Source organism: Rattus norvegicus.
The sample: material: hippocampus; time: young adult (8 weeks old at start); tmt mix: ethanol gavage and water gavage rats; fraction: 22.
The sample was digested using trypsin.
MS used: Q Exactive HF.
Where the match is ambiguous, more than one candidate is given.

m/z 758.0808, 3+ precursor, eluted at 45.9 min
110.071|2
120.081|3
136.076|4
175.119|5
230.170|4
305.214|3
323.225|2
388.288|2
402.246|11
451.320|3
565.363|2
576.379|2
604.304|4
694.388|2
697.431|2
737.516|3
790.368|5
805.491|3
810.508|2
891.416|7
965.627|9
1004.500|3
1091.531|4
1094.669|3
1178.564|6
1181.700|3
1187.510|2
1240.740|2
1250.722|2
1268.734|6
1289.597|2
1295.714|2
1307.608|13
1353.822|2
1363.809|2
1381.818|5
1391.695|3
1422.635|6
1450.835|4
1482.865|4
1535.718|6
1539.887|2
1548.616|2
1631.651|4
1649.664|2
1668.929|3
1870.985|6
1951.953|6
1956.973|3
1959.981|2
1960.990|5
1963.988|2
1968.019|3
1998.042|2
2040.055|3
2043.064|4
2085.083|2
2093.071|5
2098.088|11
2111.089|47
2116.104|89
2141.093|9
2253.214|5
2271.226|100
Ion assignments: y1 175.12, y3 402.25, y5 604.30, y7 790.37, y8 891.42, y9 1004.50, y10 1091.53, y11 1178.56, y12 1307.61, y13 1422.64, y14 1535.72, b1 737.52, b3 965.63, b4 1094.67, b5 1181.70, b6 1268.73, b7 1381.82, b8 1482.87, b9 1539.89, b10 1668.93, b12 1870.99, y12-H2O 1289.60, b6-H2O 1250.72, b7-H2O 1363.81, a6 1240.74, a7 1353.82, tag ion 305.21
Possible peptides:
  [+304.2071]-K[+304.2071]IDESSLTGESDQVR (near certain)
Mods: a TMTpro tag on the N-terminus and a TMTpro tag on K1 | Elemental formula: C83[13C]14H164N22[15N]4O35 | Matched intensity: 27% | Bonds covered: 12 of 14 | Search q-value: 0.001 | Taxon: Rattus norvegicus | Specificity: one end was not made by the enzyme | Residues the ladder does not order: S11-D12, Q13-V14